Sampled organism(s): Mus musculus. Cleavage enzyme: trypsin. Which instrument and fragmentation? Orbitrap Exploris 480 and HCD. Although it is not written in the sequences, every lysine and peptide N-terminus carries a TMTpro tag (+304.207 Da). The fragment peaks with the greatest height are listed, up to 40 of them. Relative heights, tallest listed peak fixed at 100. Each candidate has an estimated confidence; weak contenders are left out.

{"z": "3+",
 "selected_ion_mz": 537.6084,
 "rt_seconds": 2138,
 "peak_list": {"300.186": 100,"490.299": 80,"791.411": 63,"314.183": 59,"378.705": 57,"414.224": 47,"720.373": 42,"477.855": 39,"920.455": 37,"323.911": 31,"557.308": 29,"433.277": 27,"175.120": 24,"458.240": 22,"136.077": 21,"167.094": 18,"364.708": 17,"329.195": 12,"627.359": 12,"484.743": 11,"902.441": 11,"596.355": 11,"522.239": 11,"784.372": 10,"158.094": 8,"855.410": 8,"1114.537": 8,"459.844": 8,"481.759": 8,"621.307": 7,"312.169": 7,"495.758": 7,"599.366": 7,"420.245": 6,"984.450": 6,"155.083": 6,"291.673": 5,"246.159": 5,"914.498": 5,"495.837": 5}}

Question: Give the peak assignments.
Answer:
175.12	y1 +R
246.16	y2 +A
522.24	y4 +EM(+15.99)
621.31	y5 +V
784.37	y6 +Y
855.41	y7 +A
984.45	y8 +E
433.28	b1 +Q
490.30	b2 +G
627.36	b3 +H
314.18	b3++
378.71	b4++ +E
414.22	b5++ +A
495.76	b6++ +Y
158.09	y1-NH3
329.20	y3-CH4SO
458.24	y4-CH4SO
557.31	y5-CH4SO
720.37	y6-CH4SO
791.41	y7-CH4SO
920.46	y8-CH4SO
1114.54	y10-CH4SO
599.37	a3
136.08	Imm-Y

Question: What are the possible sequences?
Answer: QGHEAYVEM(+15.99)AR, 99%

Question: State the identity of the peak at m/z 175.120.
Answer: Peak at m/z 175.120, assigned y1: the last residue (R), charge 1+.

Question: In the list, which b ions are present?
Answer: b1, b2, b3, b4, b5 and b6.